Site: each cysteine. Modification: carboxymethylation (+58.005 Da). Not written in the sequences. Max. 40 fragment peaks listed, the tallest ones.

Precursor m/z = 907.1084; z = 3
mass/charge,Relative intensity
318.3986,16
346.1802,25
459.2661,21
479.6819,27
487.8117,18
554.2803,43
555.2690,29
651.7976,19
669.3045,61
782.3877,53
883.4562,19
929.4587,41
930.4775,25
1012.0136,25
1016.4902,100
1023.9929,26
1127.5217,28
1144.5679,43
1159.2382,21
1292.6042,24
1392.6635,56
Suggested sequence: IMTLVDPN(+0.98)GQGTVTFQSFIDFMTR
Reliability: very low, 35%
Other possibilities: none close
Marked peaks: 346.18 [b3]; 459.27 [b4]; 554.28 [y4]; 669.30 [y5]; 782.39 [y6]; 929.46 [y7]; 1016.49 [y8]; 1023.99 [y18 2+]; 1392.66 [y11]

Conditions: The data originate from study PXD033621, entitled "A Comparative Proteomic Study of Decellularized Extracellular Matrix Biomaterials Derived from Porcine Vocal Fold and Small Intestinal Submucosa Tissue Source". The biological source of the sample is Sus scrofa. Sample conditions: material: vocal fold; treatment: decellularized. Digestion: trypsin. Data were collected on Orbitrap Fusion.